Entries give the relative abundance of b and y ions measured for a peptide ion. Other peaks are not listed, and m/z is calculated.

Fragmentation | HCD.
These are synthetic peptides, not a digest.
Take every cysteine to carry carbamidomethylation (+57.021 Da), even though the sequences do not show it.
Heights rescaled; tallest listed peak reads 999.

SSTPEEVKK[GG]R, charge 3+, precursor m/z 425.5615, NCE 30
m_z:175.07; RelativeIntensity:90; ann:b2 | m_z:175.12; RelativeIntensity:140; ann:y1 | m_z:273.18; RelativeIntensity:20; ann:y3++ | m_z:322.71; RelativeIntensity:40; ann:y4++ | m_z:387.24; RelativeIntensity:50; ann:y5++ | m_z:417.26; RelativeIntensity:70; ann:y2 | m_z:451.76; RelativeIntensity:160; ann:y6++ | m_z:500.28; RelativeIntensity:999; ann:y7++ | m_z:545.35; RelativeIntensity:110; ann:y3 | m_z:550.81; RelativeIntensity:310; ann:y8++
m_z:594.32; RelativeIntensity:50; ann:y9++ | m_z:644.42; RelativeIntensity:110; ann:y4 | m_z:773.46; RelativeIntensity:170; ann:y5 | m_z:902.51; RelativeIntensity:120; ann:y6 | m_z:999.56; RelativeIntensity:40; ann:y7

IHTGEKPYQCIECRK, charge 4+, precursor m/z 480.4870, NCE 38
m_z:147.11; RelativeIntensity:90; ann:y1 | m_z:232.13; RelativeIntensity:100; ann:y3++ | m_z:251.15; RelativeIntensity:999; ann:b2 | m_z:296.65; RelativeIntensity:30; ann:y4++ | m_z:303.21; RelativeIntensity:80; ann:y2 | m_z:352.20; RelativeIntensity:100; ann:b3 | m_z:353.19; RelativeIntensity:50; ann:y5++ | m_z:409.22; RelativeIntensity:40; ann:b4 | m_z:418.53; RelativeIntensity:120; ann:y9+++ | m_z:433.20; RelativeIntensity:90; ann:y6++
m_z:443.22; RelativeIntensity:30; ann:b11+++ | m_z:461.23; RelativeIntensity:10; ann:y10+++ | m_z:463.24; RelativeIntensity:669; ann:y3 | m_z:463.74; RelativeIntensity:40; ann:b8++ | m_z:497.23; RelativeIntensity:130; ann:y7++ | m_z:523.25; RelativeIntensity:50; ann:y12+++ | m_z:527.77; RelativeIntensity:40; ann:b9++ | m_z:538.26; RelativeIntensity:80; ann:b5 | m_z:556.93; RelativeIntensity:40; ann:y13+++ | m_z:578.77; RelativeIntensity:330; ann:y8++
m_z:592.29; RelativeIntensity:949; ann:y4 | m_z:602.62; RelativeIntensity:20; ann:y14+++ | m_z:607.78; RelativeIntensity:20; ann:b10++ | m_z:627.29; RelativeIntensity:569; ann:y9++ | m_z:666.36; RelativeIntensity:30; ann:b6 | m_z:691.34; RelativeIntensity:120; ann:y10++ | m_z:705.37; RelativeIntensity:340; ann:y5 | m_z:784.37; RelativeIntensity:60; ann:y12++ | m_z:834.90; RelativeIntensity:30; ann:y13++ | m_z:865.40; RelativeIntensity:519; ann:y6
m_z:993.46; RelativeIntensity:230; ann:y7 | m_z:1156.52; RelativeIntensity:110; ann:y8 | m_z:1253.58; RelativeIntensity:160; ann:y9

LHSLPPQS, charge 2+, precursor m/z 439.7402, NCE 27
m_z:106.05; RelativeIntensity:340; ann:y1 | m_z:234.11; RelativeIntensity:80; ann:y2 | m_z:251.15; RelativeIntensity:200; ann:b2 | m_z:274.66; RelativeIntensity:559; ann:b5++ | m_z:323.19; RelativeIntensity:170; ann:b6++ | m_z:331.16; RelativeIntensity:130; ann:y3 | m_z:338.18; RelativeIntensity:120; ann:b3 | m_z:387.22; RelativeIntensity:80; ann:b7++ | m_z:428.21; RelativeIntensity:220; ann:y4 | m_z:451.27; RelativeIntensity:619; ann:b4
m_z:548.32; RelativeIntensity:999; ann:b5 | m_z:645.37; RelativeIntensity:170; ann:b6 | m_z:773.43; RelativeIntensity:80; ann:b7

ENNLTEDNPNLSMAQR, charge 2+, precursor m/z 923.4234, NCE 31
m_z:175.12; RelativeIntensity:130; ann:y1 | m_z:244.09; RelativeIntensity:300; ann:b2 | m_z:303.18; RelativeIntensity:90; ann:y2 | m_z:358.14; RelativeIntensity:320; ann:b3 | m_z:374.21; RelativeIntensity:200; ann:y3 | m_z:458.74; RelativeIntensity:30; ann:y8++ | m_z:471.22; RelativeIntensity:80; ann:b4 | m_z:505.26; RelativeIntensity:160; ann:y4 | m_z:572.27; RelativeIntensity:20; ann:b5 | m_z:592.29; RelativeIntensity:430; ann:y5
m_z:701.31; RelativeIntensity:10; ann:b6 | m_z:705.37; RelativeIntensity:130; ann:y6 | m_z:819.41; RelativeIntensity:80; ann:y7 | m_z:916.47; RelativeIntensity:999; ann:y8 | m_z:1030.51; RelativeIntensity:490; ann:y9 | m_z:1145.54; RelativeIntensity:350; ann:y10 | m_z:1274.58; RelativeIntensity:390; ann:y11 | m_z:1375.63; RelativeIntensity:619; ann:y12 | m_z:1488.71; RelativeIntensity:80; ann:y13 | m_z:1602.75; RelativeIntensity:20; ann:y14

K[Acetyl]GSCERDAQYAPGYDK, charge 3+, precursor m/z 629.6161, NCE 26
m_z:147.11; RelativeIntensity:90; ann:y1 | m_z:228.13; RelativeIntensity:190; ann:b2 | m_z:262.14; RelativeIntensity:110; ann:y2 | m_z:290.14; RelativeIntensity:100; ann:y5++ | m_z:315.17; RelativeIntensity:80; ann:b3 | m_z:325.66; RelativeIntensity:20; ann:y6++ | m_z:380.67; RelativeIntensity:30; ann:b6++ | m_z:407.19; RelativeIntensity:20; ann:y7++ | m_z:425.20; RelativeIntensity:30; ann:y3 | m_z:438.19; RelativeIntensity:130; ann:b7++
m_z:471.22; RelativeIntensity:30; ann:y8++ | m_z:473.71; RelativeIntensity:160; ann:b8++ | m_z:482.22; RelativeIntensity:240; ann:y4 | m_z:537.74; RelativeIntensity:779; ann:b9++ | m_z:579.28; RelativeIntensity:979; ann:y5 | m_z:619.27; RelativeIntensity:400; ann:b10++ | m_z:642.30; RelativeIntensity:70; ann:y11++ | m_z:650.31; RelativeIntensity:390; ann:y6 | m_z:654.79; RelativeIntensity:270; ann:b11++ | m_z:706.83; RelativeIntensity:100; ann:y12++
m_z:731.82; RelativeIntensity:30; ann:b13++ | m_z:786.84; RelativeIntensity:230; ann:y13++ | m_z:813.38; RelativeIntensity:450; ann:y7 | m_z:830.36; RelativeIntensity:669; ann:y14++ | m_z:858.87; RelativeIntensity:999; ann:y15++ | m_z:870.87; RelativeIntensity:10; ann:b15++ | m_z:875.37; RelativeIntensity:30; ann:b7 | m_z:941.44; RelativeIntensity:70; ann:y8 | m_z:946.40; RelativeIntensity:150; ann:b8 | m_z:1012.47; RelativeIntensity:30; ann:y9
m_z:1074.46; RelativeIntensity:140; ann:b9 | m_z:1237.53; RelativeIntensity:40; ann:b10 | m_z:1308.56; RelativeIntensity:120; ann:b11

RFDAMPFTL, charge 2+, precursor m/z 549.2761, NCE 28
m_z:132.10; RelativeIntensity:160; ann:y1 | m_z:233.15; RelativeIntensity:310; ann:y2 | m_z:311.14; RelativeIntensity:20; ann:b5++ | m_z:359.67; RelativeIntensity:90; ann:b6++ | m_z:419.20; RelativeIntensity:50; ann:b3 | m_z:477.27; RelativeIntensity:110; ann:y4 | m_z:483.73; RelativeIntensity:90; ann:b8++ | m_z:490.24; RelativeIntensity:100; ann:b4 | m_z:621.28; RelativeIntensity:999; ann:b5 | m_z:865.40; RelativeIntensity:589; ann:b7
m_z:966.45; RelativeIntensity:150; ann:b8

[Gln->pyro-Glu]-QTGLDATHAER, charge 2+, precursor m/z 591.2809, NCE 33
m_z:175.12; RelativeIntensity:569; ann:y1 | m_z:213.09; RelativeIntensity:50; ann:b2 | m_z:270.11; RelativeIntensity:40; ann:b3 | m_z:304.16; RelativeIntensity:260; ann:y2 | m_z:307.16; RelativeIntensity:170; ann:y5++ | m_z:342.67; RelativeIntensity:310; ann:y6++ | m_z:375.20; RelativeIntensity:759; ann:y3 | m_z:383.19; RelativeIntensity:300; ann:b4 | m_z:400.19; RelativeIntensity:340; ann:y7++ | m_z:456.73; RelativeIntensity:110; ann:y8++
m_z:485.24; RelativeIntensity:210; ann:y9++ | m_z:498.22; RelativeIntensity:519; ann:b5 | m_z:512.26; RelativeIntensity:939; ann:y4 | m_z:535.76; RelativeIntensity:30; ann:y10++ | m_z:569.26; RelativeIntensity:140; ann:b6 | m_z:613.31; RelativeIntensity:809; ann:y5 | m_z:670.30; RelativeIntensity:60; ann:b7 | m_z:684.34; RelativeIntensity:699; ann:y6 | m_z:799.37; RelativeIntensity:999; ann:y7 | m_z:807.36; RelativeIntensity:90; ann:b8
m_z:878.40; RelativeIntensity:60; ann:b9 | m_z:969.47; RelativeIntensity:40; ann:y9 | m_z:1007.44; RelativeIntensity:100; ann:b10

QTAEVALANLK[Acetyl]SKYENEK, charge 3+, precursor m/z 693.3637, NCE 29
m_z:147.11; RelativeIntensity:110; ann:y1 | m_z:230.11; RelativeIntensity:180; ann:b2 | m_z:276.16; RelativeIntensity:30; ann:y2 | m_z:301.15; RelativeIntensity:20; ann:b3 | m_z:390.20; RelativeIntensity:120; ann:y3 | m_z:430.19; RelativeIntensity:20; ann:b4 | m_z:519.24; RelativeIntensity:30; ann:y4 | m_z:534.27; RelativeIntensity:30; ann:y8++ | m_z:590.81; RelativeIntensity:60; ann:y9++ | m_z:647.84; RelativeIntensity:190; ann:y10++
m_z:682.30; RelativeIntensity:190; ann:y5 | m_z:683.35; RelativeIntensity:440; ann:y11++ | m_z:739.90; RelativeIntensity:410; ann:y12++ | m_z:775.41; RelativeIntensity:999; ann:y13++ | m_z:810.40; RelativeIntensity:60; ann:y6 | m_z:824.95; RelativeIntensity:420; ann:y14++ | m_z:889.47; RelativeIntensity:170; ann:y15++ | m_z:897.43; RelativeIntensity:250; ann:y7 | m_z:924.99; RelativeIntensity:340; ann:y16++ | m_z:975.51; RelativeIntensity:60; ann:y17++
m_z:1067.54; RelativeIntensity:220; ann:y8 | m_z:1180.62; RelativeIntensity:60; ann:y9 | m_z:1294.66; RelativeIntensity:90; ann:y10 | m_z:1365.70; RelativeIntensity:30; ann:y11